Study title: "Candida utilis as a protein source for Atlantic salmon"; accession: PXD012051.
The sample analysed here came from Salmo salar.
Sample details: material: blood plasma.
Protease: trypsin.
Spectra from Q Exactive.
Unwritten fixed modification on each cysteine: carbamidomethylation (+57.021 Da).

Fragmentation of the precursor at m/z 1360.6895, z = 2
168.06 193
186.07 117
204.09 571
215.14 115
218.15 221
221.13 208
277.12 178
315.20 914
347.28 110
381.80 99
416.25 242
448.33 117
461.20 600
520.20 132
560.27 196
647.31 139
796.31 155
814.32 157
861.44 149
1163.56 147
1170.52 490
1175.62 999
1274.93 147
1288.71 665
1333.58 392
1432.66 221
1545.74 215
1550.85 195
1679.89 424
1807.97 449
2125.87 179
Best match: TFSSDFEVKEYVLPSFEVSLTPAK
Est. probability: 0.90
PTMs: none
Theoretical neutral mass: 2719.3633 Da
Precursor error: +0.4 ppm
Intensity explained: 78%
Cleavages seen: 10 of 23
Residues whose order the peaks leave open: T1-E7, P14-L20, A23-K24
Interpreted peaks:
- int LT, 215.14
- y2, 218.15
- a2, 221.13
- int FE, 277.12
- y3, 315.20
- y4, 416.25
- int PSFE, 461.20
- b5-18, 520.20
- int PSFEV, 560.27
- b7-18, 796.31
- b7, 814.32
- b10, 1170.52
- y11, 1175.62
- y12, 1288.71
- b11, 1333.58
- b12, 1432.66
- b13, 1545.74
- y14, 1550.85
- y15, 1679.89
- y16, 1807.97